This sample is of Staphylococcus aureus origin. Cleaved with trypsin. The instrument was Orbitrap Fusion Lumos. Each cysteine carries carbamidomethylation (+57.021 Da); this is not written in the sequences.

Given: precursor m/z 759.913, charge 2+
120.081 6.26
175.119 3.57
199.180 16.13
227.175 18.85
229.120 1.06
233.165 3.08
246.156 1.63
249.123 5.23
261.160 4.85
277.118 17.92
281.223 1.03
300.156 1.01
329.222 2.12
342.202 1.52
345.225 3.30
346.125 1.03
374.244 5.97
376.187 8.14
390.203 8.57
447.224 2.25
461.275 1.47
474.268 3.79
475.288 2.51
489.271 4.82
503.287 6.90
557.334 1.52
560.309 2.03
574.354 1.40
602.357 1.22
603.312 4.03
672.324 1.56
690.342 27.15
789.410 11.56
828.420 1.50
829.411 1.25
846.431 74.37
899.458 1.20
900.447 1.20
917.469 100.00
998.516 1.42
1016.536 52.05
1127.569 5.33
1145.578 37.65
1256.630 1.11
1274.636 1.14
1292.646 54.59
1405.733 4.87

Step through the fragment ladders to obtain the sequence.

The neutral mass of the precursor (m/z 759.913, 2+) is 1517.811 Da.

Series: y; read from: C-terminus; start: water plus a proton (19.018):
y1 175.119: +156.101 = R
y2 246.156: +71.037 = A
y3 345.225: +99.069 = V
y4 474.268: +129.043 = E
y5 603.312: +129.044 = E
y6 690.342: +87.030 = S
y7 789.410: +99.068 = V
y8 846.431: +57.021 = G
y9 917.469: +71.038 = A
y10 1016.536: +99.067 = V
y11 1145.578: +129.042 = E
y12 1292.646: +147.068 = F
y13 1405.733: +113.087 = L/I
The last y ion falls 113.09 short of MH+, which corresponds to L/I

b ladder as read from the N-terminus, with a proton (1.007) as the base:
b2 227.175: +226.168 = perhaps L/I + L/I
b3 374.244: +147.069 = F
b4 503.287: +129.043 = E
b5 602.357: +99.070 = V

The peptide assignment is ILFEVAGVSEEVAR, for which the calculated mass is 1517.809 Da. These steps cannot tell L from I.

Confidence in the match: firm
Annotated peaks:
y1 175.119
y2 246.156
y3 345.225
y4 474.268
y5 603.312
y6 690.342
y7 789.410
y8 846.431
y9 917.469
y10 1016.536
y11 1145.578
y12 1292.646
y13 1405.733
b2 227.175
b3 374.244
b4 503.287
b5 602.357
y8-H2O 828.420
y8-NH3 829.411
y9-H2O 899.458
y9-NH3 900.447
y11-H2O 1127.569
y12-H2O 1274.636
a2 199.180
a4 475.288
internal-EV 229.120
internal-LF-CO 233.165
internal-FE-CO 249.123
internal-LF 261.160
internal-FE 277.118
internal-EVA 300.156
internal-SEE 346.125
internal-FEV 376.187
internal-LFE 390.203
internal-FEVA 447.224
internal-LFEV 489.271
imm F 120.081